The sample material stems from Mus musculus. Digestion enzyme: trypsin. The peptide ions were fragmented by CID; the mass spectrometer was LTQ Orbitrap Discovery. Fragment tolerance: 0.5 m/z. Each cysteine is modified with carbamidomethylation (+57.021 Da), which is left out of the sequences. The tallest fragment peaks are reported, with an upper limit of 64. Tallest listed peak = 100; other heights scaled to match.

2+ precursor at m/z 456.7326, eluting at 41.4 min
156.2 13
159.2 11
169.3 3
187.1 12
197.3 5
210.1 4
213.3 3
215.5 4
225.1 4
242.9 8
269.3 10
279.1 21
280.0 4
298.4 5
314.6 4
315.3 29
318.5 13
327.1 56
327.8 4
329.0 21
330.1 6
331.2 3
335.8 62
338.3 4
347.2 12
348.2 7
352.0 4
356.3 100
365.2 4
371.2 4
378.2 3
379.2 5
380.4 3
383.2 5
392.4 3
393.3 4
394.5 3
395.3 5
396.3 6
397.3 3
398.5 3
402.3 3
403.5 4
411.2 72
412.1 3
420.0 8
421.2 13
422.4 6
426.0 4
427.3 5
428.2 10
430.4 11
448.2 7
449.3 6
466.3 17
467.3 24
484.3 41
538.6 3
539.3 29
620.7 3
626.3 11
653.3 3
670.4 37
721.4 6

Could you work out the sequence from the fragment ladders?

The precursor appears at m/z 456.7326 with charge 2+; its neutral mass is 911.451 Da.

From a start of water plus a proton (19.018), the y ions read from the C-terminal end:
y1 156.2: +137.2 = H
y2 269.3: +113.1 = L/I
y3 356.3: +87.0 = S
y4 484.3: +128.0 = K/Q
y5 670.4: +186.1 = W
Subtracting the last y ion from MH+: 242.1 = possibly E + L/I, or K/Q + N

Result: <242.1>W(K/Q)SLH, incomplete where a mass is shown. Leu and Ile weigh the same, so both are written L.

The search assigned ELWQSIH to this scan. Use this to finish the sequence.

EL weighs 242.127, for the gap of 242.1.
Calculated mass 911.450 Da; observed 911.451 Da.

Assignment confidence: firm
Fragment ions:
m/z 156.2: y_1
m/z 269.3: y_2
m/z 356.3: y_3
m/z 484.3: y_4
m/z 242.9: y_4++
m/z 670.4: y_5
m/z 335.8: y_5++
m/z 338.3: y_3-H2O
m/z 466.3: y_4-H2O
m/z 467.3: y_4-NH3
m/z 411.2: b_3-H2O
m/z 539.3: b_4-H2O
m/z 626.3: b_5-H2O
m/z 159.2: imm. W
m/z 412.1: b_3-H2O isotope